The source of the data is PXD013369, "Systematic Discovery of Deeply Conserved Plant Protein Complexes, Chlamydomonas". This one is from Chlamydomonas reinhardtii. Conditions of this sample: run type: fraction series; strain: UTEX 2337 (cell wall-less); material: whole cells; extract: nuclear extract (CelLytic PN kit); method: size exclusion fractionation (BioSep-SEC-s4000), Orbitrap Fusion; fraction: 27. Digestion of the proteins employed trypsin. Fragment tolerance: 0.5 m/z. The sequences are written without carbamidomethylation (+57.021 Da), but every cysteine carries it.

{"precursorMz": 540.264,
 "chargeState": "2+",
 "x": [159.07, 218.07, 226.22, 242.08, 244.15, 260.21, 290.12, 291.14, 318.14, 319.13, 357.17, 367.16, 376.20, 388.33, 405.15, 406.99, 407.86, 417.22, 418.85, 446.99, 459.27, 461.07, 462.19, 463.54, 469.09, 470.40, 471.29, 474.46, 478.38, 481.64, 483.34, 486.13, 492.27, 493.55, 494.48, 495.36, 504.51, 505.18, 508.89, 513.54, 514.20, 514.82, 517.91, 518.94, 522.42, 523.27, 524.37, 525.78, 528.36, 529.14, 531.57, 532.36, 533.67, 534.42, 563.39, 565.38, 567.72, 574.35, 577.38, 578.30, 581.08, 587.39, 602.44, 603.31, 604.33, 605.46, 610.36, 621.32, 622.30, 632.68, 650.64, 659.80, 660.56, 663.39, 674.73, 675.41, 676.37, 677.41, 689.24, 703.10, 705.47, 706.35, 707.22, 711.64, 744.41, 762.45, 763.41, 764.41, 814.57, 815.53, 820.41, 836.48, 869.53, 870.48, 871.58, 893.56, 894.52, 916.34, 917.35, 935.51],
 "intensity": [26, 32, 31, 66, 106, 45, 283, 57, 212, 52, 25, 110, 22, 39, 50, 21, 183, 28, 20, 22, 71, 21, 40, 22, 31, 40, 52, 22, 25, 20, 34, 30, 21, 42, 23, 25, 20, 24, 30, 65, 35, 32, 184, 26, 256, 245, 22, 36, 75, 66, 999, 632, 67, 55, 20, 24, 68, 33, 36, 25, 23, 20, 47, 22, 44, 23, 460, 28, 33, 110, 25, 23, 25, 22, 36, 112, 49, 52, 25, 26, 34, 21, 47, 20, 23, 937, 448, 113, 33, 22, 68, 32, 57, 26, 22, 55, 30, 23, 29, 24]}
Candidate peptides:
1. WMSTDAQLK: near certain, 99%
Chemical formula: C47H74N12O15S | Theoretical neutral mass: 1078.5117 Da | Intensity explained: 41% | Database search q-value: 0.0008 | Protein: Importin N-terminal domain-containing protein (CHLRE_01g034000v5, A0A2K3E702) | Position in protein: 84-92
Peaks accounted for: 531.57 parent-H2O(2+) | 762.45 y7 | 763.41 y7 isotope | 290.12 a2 | 318.14 b2 | 675.41 y6 | 820.41 b7 | 893.56 y8 | 405.15 b3 | 676.37 y6 isotope | 260.21 y2 | 388.33 y3 | 574.35 y5 | 894.52 y8 isotope | 621.32 b5 | 744.41 y7-H2O